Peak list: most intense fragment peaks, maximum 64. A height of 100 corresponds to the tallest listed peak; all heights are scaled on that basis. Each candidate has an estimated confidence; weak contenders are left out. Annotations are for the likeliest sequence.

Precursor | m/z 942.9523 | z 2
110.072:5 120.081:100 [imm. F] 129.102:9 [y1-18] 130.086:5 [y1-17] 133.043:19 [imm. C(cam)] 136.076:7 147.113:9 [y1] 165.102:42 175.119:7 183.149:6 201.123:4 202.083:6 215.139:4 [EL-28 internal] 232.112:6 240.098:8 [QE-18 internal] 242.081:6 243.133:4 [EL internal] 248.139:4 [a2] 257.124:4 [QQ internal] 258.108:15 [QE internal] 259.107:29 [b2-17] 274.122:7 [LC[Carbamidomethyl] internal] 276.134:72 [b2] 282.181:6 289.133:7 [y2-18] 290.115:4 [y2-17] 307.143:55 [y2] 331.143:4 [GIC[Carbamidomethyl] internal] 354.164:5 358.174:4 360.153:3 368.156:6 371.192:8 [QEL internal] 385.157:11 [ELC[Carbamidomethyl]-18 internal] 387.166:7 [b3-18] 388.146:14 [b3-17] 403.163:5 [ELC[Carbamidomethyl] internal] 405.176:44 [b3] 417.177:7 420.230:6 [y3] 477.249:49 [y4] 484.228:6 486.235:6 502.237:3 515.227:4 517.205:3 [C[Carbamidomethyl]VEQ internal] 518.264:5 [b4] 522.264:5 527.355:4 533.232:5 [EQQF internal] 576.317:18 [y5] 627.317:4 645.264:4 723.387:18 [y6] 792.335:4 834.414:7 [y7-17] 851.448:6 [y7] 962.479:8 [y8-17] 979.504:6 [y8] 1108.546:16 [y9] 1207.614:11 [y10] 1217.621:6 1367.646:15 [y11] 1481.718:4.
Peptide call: FQELC[Carbamidomethyl]VEQQFVGIC[Carbamidomethyl]K
Certainty: confident
Modified residues: carbamidomethylation on C5 and carbamidomethylation on C14; Theoretical neutral mass: 1883.8910 Da; Mass error: -0.5 ppm; Bond coverage: 13 of 14; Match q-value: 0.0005; Measured neutral mass: 1883.890 Da; Order taken from the database: F1-Q2

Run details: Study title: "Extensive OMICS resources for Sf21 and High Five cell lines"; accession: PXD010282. Species in the dataset: Spodoptera frugiperda and Trichoplusia ni. Protease for the digest: trypsin. Fragment m/z values are singly charged equivalents where a charge could be assigned, and as recorded otherwise.